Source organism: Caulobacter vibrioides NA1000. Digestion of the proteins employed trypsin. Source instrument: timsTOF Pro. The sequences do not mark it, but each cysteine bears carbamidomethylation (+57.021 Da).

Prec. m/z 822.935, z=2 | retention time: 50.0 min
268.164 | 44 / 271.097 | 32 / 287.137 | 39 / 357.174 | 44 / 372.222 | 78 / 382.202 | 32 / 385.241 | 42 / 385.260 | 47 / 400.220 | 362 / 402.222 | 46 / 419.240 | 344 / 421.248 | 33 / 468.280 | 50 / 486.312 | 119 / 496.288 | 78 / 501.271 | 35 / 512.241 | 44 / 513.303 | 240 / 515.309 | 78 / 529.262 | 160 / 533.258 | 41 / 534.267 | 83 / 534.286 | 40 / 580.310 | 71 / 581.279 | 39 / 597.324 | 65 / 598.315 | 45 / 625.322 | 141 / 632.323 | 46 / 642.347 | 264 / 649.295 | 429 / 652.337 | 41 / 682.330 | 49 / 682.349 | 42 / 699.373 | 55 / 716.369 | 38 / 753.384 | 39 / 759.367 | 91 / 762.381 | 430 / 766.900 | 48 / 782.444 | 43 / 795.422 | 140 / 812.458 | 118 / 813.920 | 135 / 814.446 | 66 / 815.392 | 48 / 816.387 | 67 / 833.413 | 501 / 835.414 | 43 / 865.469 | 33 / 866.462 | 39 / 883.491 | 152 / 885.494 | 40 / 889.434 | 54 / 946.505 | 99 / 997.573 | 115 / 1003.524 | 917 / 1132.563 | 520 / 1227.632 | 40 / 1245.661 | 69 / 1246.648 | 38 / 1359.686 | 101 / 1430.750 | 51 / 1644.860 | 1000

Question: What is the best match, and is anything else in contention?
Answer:
1) ITANLEGLAIDDPFR: 99%

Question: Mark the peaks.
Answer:
  268.164 b(3)-H2O
  287.137 internal TAN
  372.222 a(4)
  382.202 b(4)-H2O
  400.220 b(4)
  419.240 y(3)
  513.303 b(5)
  534.267 y(4)
  625.322 b(6)-NH3
  642.347 b(6)
  649.295 y(5)
  682.349 b(7)-NH3
  699.373 b(7)
  762.381 y(6)
  795.422 b(8)-NH3
  812.458 b(8)
  813.920 precursor-H2O 2+
  815.392 y(7)-H2O
  816.387 y(7)-NH3
  833.413 y(7)
  865.469 b(9)-H2O
  866.462 b(9)-NH3
  883.491 b(9)
  946.505 y(8)
  1003.524 y(9)
  1132.563 y(10)
  1227.632 y(11)-H2O
  1245.661 y(11)
  1359.686 y(12)
  1430.750 y(13)
  1644.860 precursor

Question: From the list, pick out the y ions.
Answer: y3, y4, y5, y6, y7, y8, y9, y10, y11, y12 and y13.